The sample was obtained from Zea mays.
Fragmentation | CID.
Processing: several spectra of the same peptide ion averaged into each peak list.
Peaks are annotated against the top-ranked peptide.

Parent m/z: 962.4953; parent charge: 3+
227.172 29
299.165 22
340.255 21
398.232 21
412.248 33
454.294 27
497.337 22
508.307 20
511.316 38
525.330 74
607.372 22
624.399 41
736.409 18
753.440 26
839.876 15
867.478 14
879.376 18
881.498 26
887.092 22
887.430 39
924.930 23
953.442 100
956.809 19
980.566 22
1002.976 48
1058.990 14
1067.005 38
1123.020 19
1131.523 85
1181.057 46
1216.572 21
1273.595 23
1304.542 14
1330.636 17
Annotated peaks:
  879.376 y8
  839.876 y15^2
  924.930 y17^2 +GI
  953.442 y18^2 +G
  1002.976 y19^2 +V
  1067.005 y20^2 +Q
  1131.523 y21^2 +E
  1181.057 y22^2 +V
  1216.572 y23^2 +A
  1273.595 y24^2 +N
  887.092 y25^3 +L
  227.172 b2 +II
  340.255 b3 +L
  454.294 b4 +N
  525.330 b5 +A
  624.399 b6 +V
  753.440 b7 +E
  881.498 b8 +Q
  980.566 b9 +V
  1123.020 y21-17^2
  508.307 b5-17
  607.372 b6-17
  736.409 b7-17
  497.337 a5
  956.809 p-17^3
  299.165 int LNA
  398.232 int LNAV
  412.248 int ILNA
  887.430 y25^3 13C
Hits:
* IILNAVEQVGGIYLVTADHGNAEDM(+15.99)VK (90%)
Formula: C126H205N33O42S | Calculated monoisotopic mass: 2884.4641 Da | Matched intensity: 91% | Bonds covered: 11 of 26 | Residues the ladder does not order: G11-I12, Y13-H19, G20-K27